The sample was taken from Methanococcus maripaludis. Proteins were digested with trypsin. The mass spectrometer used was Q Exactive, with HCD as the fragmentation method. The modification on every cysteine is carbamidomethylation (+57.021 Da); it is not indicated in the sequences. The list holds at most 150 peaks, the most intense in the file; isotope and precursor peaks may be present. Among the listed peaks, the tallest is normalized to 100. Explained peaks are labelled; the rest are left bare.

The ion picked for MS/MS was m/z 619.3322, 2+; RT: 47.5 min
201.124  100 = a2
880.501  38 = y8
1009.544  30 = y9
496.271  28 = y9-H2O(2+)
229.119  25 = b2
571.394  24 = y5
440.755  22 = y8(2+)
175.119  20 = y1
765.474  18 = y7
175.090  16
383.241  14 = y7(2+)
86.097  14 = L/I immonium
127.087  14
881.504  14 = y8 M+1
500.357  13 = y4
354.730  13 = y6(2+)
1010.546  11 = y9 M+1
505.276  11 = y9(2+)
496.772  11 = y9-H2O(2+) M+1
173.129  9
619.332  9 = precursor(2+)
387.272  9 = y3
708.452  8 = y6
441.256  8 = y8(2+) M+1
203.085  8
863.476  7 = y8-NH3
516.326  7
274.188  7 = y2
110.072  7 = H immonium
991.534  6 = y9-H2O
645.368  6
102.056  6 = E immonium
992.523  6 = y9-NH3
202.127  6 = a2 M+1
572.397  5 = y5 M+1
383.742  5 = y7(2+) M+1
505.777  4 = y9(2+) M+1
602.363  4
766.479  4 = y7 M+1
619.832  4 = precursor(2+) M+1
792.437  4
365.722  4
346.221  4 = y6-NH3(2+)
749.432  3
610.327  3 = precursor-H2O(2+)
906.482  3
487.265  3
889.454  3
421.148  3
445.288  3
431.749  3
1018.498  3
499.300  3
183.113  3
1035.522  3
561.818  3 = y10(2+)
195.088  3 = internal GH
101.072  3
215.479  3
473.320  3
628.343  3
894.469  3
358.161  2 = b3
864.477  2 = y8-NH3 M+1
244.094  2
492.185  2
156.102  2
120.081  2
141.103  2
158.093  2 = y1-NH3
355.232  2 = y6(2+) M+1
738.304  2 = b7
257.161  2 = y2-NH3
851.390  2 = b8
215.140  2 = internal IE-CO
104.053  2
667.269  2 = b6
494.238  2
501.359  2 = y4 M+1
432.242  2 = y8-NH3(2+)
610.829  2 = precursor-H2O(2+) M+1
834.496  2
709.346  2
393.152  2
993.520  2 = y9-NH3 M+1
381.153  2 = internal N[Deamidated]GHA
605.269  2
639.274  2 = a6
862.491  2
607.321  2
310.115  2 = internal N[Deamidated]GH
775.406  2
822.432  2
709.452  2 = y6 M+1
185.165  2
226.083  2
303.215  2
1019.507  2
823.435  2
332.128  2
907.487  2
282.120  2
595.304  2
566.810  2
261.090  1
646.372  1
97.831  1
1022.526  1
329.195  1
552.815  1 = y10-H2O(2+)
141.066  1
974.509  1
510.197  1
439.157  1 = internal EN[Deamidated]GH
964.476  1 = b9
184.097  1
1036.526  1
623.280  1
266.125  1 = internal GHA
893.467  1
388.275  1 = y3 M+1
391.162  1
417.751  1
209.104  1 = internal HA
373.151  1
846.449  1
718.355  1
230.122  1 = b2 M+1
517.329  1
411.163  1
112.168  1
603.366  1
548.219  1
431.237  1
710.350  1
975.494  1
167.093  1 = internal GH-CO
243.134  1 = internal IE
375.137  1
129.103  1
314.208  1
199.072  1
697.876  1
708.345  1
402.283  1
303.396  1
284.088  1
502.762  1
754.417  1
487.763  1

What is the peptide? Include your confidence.
1. DIEN[Deamidated]GHALIVR, probability 0.99

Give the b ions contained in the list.
b2, b3, b6, b7, b8 and b9.

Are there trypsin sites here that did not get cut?
None.